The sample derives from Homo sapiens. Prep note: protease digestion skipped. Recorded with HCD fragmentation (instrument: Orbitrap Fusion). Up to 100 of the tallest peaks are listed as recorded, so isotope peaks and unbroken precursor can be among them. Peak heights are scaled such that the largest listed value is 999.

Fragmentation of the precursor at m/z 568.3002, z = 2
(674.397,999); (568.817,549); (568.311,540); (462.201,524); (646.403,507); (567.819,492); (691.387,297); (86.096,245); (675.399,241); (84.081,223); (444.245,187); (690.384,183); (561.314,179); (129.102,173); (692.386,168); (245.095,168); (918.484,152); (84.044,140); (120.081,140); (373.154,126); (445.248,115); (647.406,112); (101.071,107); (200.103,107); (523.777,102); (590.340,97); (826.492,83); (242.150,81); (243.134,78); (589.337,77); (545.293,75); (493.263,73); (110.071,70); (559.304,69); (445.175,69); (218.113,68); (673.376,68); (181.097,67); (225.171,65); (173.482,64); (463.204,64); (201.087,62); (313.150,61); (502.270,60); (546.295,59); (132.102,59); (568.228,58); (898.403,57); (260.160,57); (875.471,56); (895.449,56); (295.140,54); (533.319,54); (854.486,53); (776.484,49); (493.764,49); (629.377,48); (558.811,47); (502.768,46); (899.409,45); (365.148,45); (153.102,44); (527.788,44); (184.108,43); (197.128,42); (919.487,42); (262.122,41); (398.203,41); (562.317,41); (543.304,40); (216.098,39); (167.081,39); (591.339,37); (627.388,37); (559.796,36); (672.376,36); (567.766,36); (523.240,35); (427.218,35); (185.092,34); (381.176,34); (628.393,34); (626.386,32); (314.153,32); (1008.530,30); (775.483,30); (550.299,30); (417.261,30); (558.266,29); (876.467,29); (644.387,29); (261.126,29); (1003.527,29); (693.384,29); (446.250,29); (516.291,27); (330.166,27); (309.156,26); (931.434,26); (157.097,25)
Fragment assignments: y2 218.113, y3 365.148, y4 462.201, b3 417.261, b5 561.314, b6 674.397, b8 918.484, b9++ 523.777, y2-H2O 200.103, y2-NH3 201.087, y4-CH4SO 398.203, y4-NH3 445.175, b5-H2O 543.304, b8-CH4SO 854.486, a5 533.319, a6 646.403, internal-PM[Oxidation]Q 373.154, imm(Q-NH3) 84.044, imm(L/I) 86.096, imm(Q) 101.071, imm(F) 120.081, y4 M+1 463.204, b5 M+1 562.317, a6 M+1 647.406, b6 M+1 675.399, b8 M+1 919.487
Call: RIFGSIPM[Oxidation]QA [firm, 99%]
Mods: oxidation on M8; Calculated mass: 1134.5856 Da; Matched intensity: 41%; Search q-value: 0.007; Source protein: Zinc finger CCHC domain-containing protein 8 (ZCCHC8, Q6NZY4); Protein positions: 383-392; Protein's organism: Homo sapiens
Probably co-isolated: KM[Oxidation]LSITPSQL (2+, m/z 567.32): y1 132.102, y2 260.160, y4 444.245, y5 545.293, b5 589.337, b6 690.384